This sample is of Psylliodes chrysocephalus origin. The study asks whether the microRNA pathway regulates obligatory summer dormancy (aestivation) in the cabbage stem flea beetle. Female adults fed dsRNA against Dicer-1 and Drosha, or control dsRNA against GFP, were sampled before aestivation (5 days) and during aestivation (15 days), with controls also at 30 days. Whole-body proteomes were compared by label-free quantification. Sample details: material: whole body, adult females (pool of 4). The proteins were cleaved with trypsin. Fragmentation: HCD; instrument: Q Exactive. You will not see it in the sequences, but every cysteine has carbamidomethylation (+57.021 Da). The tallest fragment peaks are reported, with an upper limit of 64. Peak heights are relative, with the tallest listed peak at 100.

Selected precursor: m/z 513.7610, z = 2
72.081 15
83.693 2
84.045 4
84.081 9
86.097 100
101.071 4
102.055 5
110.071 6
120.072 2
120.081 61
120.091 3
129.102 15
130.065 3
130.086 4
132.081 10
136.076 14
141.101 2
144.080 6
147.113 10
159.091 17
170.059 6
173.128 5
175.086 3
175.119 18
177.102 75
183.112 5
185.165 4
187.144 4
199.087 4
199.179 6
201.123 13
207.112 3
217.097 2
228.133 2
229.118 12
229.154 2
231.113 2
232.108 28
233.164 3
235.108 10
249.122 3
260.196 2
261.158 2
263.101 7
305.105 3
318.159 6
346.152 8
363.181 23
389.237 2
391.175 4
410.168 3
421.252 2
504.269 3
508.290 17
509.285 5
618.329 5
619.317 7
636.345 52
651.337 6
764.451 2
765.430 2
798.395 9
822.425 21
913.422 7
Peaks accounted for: 84.045 [imm(E-H2O)] | 84.081 [imm(K-NH3)] | 86.097 [imm(L/I)] | 102.055 [imm(E)] | 120.081 [imm(F)] | 129.102 [y1-H2O] | 130.086 [y1-NH3] | 147.113 [y1] | 201.123 [a2] | 229.118 [b2] | 389.237 [y3] | 410.168 [internal DFF] | 504.269 [y4] | 651.337 [y5] | 798.395 [y6] | 913.422 [y7]
What it could be:
1) IDFFDLEK (0.99)
Modifications: none
Chemical formula: C49H71N9O15
Precursor error: +0.5 ppm
Bonds covered: 6 of 7
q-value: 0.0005
From protein: Uncharacterized protein (PSYICH_LOCUS8736, A0A9P0GF17)
Order not shown by the fragments: L6-E7